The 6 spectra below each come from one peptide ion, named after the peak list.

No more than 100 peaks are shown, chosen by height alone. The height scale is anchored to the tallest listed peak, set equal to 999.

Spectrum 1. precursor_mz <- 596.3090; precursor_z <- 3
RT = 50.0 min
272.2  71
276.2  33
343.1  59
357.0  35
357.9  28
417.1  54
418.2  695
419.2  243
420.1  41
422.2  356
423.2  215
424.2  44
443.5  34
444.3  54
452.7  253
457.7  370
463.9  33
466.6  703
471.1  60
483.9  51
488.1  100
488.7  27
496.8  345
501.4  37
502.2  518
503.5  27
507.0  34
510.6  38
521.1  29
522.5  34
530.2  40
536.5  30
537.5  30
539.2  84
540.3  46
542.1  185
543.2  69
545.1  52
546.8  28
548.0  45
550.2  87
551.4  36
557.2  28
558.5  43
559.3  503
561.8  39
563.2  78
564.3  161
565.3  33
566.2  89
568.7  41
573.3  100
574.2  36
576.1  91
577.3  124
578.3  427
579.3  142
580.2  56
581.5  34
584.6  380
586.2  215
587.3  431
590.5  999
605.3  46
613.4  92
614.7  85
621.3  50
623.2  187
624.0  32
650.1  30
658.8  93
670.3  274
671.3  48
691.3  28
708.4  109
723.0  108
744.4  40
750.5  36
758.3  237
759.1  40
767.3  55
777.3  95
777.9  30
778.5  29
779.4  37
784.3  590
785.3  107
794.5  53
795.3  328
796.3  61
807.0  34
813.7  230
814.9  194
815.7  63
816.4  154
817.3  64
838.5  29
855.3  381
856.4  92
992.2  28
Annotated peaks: 272.2 -> y2 +PR; 343.1 -> y3 +A; 471.1 -> y4 +Q; 542.1 -> y5 +A; 613.4 -> y6 +A; 670.3 -> y7 +G; 784.3 -> y8 +N; 855.3 -> y9 +A; 496.8 -> y10++ +H; 621.3 -> b3 +[+304.2071]-TTN; 708.4 -> b4 +S; 795.3 -> b5 +S; 466.6 -> b6++ +H; 502.2 -> b7++ +A; 559.3 -> b8++ +N; 623.2 -> b10++ +GA; 658.8 -> b11++ +A; 723.0 -> b12++ +Q; 758.3 -> b13++ +A; 777.3 -> b5-H2O; 550.2 -> b8-H2O++; 590.5 -> precursor-H2O+++; 543.2 -> y5 isotope; 671.3 -> y7 isotope; 785.3 -> y8 isotope; 796.3 -> b5 isotope; 856.4 -> y9 isotope
Best match: [+304.2071]-TTNSSHANGAAQAPR
Reliability: very high
Calculated mass: 1785.9043 Da
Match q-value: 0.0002
Species: Homo sapiens
Measured neutral mass: 1785.905 Da
Order not shown by the fragments: T1-N3, P14-R15

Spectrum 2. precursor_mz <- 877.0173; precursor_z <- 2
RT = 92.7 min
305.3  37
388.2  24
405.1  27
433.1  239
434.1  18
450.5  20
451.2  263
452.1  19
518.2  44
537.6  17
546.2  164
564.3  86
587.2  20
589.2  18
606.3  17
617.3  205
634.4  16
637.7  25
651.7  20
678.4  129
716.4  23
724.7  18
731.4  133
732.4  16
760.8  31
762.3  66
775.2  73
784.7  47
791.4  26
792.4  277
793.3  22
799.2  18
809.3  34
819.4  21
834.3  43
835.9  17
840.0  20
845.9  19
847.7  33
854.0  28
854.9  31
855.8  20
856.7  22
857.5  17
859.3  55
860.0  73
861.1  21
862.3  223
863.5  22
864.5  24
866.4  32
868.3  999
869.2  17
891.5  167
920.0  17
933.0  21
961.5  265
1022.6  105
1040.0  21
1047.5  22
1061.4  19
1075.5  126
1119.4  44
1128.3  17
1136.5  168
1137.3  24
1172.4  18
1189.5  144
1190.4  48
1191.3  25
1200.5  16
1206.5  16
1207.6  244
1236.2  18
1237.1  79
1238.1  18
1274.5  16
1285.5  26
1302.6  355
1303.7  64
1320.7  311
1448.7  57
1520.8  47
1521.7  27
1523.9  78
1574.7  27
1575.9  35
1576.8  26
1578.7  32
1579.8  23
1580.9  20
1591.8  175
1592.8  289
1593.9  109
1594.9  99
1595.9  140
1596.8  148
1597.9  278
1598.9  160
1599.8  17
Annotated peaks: 451.2 -> y1 +K[+304.2071]; 564.3 -> y2 +L; 678.4 -> y3 +N; 792.4 -> y4 +N; 891.5 -> y5 +V; 1022.6 -> y6 +M; 1136.5 -> y7 +N; 1207.6 -> y8 +A; 1320.7 -> y9 +L; 433.1 -> b1 +[+304.2071]-Q; 546.2 -> b2 +L; 617.3 -> b3 +A; 731.4 -> b4 +N; 862.3 -> b5 +M; 961.5 -> b6 +V; 1075.5 -> b7 +N; 1189.5 -> b8 +N; 1302.6 -> b9 +L; 1285.5 -> b9-NH3; 518.2 -> a2; 1047.5 -> a7; 868.3 -> precursor-H2O++; 434.1 -> b1 isotope; 452.1 -> y1 isotope; 732.4 -> b4 isotope; 793.3 -> y4 isotope; 1137.3 -> y7 isotope; 1190.4 -> b8 isotope
Best match: [+304.2071]-QLANMVNNLK[+304.2071]
Reliability: very high
Calculated mass: 1752.0213 Da
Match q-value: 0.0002
Species: Homo sapiens
Measured neutral mass: 1752.020 Da
Order not shown by the fragments: none

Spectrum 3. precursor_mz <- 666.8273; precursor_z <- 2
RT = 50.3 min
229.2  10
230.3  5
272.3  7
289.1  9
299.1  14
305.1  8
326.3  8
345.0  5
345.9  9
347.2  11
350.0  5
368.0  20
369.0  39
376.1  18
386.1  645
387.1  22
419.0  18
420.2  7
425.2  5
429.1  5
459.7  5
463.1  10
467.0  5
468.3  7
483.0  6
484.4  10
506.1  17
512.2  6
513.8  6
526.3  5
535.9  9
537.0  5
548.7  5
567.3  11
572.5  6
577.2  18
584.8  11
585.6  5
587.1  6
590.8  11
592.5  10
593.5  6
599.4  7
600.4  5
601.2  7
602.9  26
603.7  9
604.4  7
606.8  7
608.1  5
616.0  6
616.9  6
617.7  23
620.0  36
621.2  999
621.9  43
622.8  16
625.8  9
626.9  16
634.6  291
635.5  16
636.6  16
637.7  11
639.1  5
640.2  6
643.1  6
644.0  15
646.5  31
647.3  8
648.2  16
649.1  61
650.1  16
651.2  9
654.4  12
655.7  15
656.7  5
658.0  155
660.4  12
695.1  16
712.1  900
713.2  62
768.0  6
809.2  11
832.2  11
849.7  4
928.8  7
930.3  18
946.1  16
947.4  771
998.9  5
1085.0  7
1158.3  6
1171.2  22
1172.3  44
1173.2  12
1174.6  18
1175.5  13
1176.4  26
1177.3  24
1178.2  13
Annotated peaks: 386.1 -> y3 +PNR; 712.1 -> y6 +PND; 621.2 -> b3 +[+304.2071]-NSD; 947.4 -> b6 +PND; 368.0 -> y3-H2O; 369.0 -> y3-NH3; 658.0 -> precursor-H2O++; 387.1 -> y3 isotope; 713.2 -> y6 isotope
Best match: [+304.2071]-NSDPNDPNR
Reliability: high
Calculated mass: 1331.6390 Da
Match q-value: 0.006
Species: Homo sapiens
Measured neutral mass: 1331.640 Da
Order not shown by the fragments: N1-D3, P4-D6, P7-R9

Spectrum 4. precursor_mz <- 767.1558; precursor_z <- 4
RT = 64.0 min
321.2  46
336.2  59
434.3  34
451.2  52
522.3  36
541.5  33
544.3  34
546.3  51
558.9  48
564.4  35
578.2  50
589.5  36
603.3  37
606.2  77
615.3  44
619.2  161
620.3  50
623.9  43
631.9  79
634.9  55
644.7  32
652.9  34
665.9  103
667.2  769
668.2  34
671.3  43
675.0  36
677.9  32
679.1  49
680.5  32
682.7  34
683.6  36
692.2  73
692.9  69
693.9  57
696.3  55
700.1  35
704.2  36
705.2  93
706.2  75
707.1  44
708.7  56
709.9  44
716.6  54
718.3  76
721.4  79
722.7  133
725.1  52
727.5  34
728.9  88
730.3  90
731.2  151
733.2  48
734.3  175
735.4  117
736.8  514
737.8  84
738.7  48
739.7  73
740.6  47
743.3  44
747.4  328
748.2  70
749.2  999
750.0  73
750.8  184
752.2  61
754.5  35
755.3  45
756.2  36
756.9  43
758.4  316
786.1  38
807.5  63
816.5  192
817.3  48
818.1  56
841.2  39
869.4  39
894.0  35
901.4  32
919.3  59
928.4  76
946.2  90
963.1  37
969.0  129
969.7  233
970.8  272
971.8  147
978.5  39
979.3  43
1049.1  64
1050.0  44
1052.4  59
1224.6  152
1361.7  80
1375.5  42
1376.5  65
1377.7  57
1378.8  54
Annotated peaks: 522.3 -> y2 +AK[+304.2071]; 619.2 -> y3 +P; 894.0 -> y13++; 747.4 -> b10++; 1224.6 -> b18++; 730.3 -> y10++ or y4-H2O; 816.5 -> b18+++ or b4-NH3; 620.3 -> y3 isotope
Best match: [+304.2071]-RNEEEESTSQIERPLSQEPAK[+304.2071]
Reliability: high
Calculated mass: 3064.5922 Da
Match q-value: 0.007
Species: Homo sapiens
Measured neutral mass: 3064.594 Da
Order not shown by the fragments: R1-T8, S9-Q10, I11-E18, A20-K21

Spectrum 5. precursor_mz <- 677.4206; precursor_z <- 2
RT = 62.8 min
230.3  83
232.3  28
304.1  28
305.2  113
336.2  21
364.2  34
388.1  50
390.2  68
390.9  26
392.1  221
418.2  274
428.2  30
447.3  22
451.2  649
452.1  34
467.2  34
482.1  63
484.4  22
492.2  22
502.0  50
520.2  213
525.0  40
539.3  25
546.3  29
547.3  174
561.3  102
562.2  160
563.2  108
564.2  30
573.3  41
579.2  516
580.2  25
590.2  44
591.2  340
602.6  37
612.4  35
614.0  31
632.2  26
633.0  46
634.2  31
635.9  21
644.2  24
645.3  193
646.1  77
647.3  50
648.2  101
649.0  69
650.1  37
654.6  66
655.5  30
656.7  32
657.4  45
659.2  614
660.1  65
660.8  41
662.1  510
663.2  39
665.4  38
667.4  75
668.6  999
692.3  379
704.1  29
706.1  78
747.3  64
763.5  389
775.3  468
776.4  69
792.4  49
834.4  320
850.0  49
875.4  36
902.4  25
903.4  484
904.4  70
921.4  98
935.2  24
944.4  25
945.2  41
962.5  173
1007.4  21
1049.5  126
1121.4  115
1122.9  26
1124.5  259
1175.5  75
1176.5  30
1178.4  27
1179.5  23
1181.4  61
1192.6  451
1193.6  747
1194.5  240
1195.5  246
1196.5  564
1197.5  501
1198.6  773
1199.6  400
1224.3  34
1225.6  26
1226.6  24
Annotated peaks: 451.2 -> y1 +K[+304.2071]; 579.2 -> y2 +Q; 692.3 -> y3 +L; 763.5 -> y4 +A; 834.4 -> y5 +A; 418.2 -> y5++; 962.5 -> y6 +Q; 392.1 -> b1 +[+304.2071]-S; 520.2 -> b2 +Q; 591.2 -> b3 +A; 662.1 -> b4 +A; 775.3 -> b5 +L; 903.4 -> b6 +Q; 561.3 -> y2-H2O; 562.2 -> y2-NH3; 644.2 -> b4-H2O; 645.3 -> b4-NH3; 364.2 -> a1; 492.2 -> a2; 875.4 -> a6; 668.6 -> precursor-H2O++; 452.1 -> y1 isotope; 580.2 -> y2 isotope; 663.2 -> b4 isotope; 776.4 -> b5 isotope; 904.4 -> b6 isotope
Best match: [+304.2071]-SQAALQK[+304.2071]
Reliability: very high
Calculated mass: 1352.8273 Da
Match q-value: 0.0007
Measured neutral mass: 1352.827 Da
Order not shown by the fragments: none

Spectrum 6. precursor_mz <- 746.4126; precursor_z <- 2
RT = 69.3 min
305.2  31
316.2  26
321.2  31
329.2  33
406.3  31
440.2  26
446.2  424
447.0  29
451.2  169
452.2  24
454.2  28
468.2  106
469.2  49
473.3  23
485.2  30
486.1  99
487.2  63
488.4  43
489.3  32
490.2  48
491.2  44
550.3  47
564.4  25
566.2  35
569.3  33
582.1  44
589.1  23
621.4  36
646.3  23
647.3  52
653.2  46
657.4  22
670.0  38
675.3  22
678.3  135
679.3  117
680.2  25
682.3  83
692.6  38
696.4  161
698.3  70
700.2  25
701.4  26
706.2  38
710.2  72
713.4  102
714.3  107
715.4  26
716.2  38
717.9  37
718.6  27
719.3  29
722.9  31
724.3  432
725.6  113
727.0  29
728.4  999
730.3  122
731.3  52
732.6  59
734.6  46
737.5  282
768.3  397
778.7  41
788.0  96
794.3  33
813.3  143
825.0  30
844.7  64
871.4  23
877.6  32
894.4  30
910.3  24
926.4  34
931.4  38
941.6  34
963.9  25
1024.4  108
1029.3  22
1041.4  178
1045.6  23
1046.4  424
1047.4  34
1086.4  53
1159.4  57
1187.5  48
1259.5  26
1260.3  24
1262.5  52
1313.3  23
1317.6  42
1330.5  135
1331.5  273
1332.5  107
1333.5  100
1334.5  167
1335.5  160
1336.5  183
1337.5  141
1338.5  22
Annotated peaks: 451.2 -> y1 +K[+304.2071]; 566.2 -> y2 +D; 794.3 -> y4 +DI; 1086.4 -> y6 +YE; 406.3 -> b1 +[+304.2071]-T; 569.3 -> b2 +Y; 698.3 -> b3 +E; 813.3 -> b4 +D; 926.4 -> b5 +I; 1041.4 -> b6 +D; 737.5 -> precursor-H2O++; 452.2 -> y1 isotope
Best match: [+304.2071]-TYEDIDK[+304.2071]
Reliability: high
Calculated mass: 1490.8114 Da
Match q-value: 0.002
Species: Homo sapiens
Measured neutral mass: 1490.811 Da
Order not shown by the fragments: none

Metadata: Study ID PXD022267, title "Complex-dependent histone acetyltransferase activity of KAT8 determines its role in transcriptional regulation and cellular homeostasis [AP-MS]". The sample was prepared from Homo sapiens. Recorded for this sample: strain: THP-1; material: cells, anti-FLAG immunoprecipitate; treatment: anti-FLAG pull-down; mixed bait: parental, FLAG-KANSL2, FLAG-KANSL3, FLAG-KAT8. The peptides result from digestion with trypsin. Data were collected with CID fragmentation on Orbitrap Fusion Lumos. Expect fragment mass errors of up to 0.5 m/z.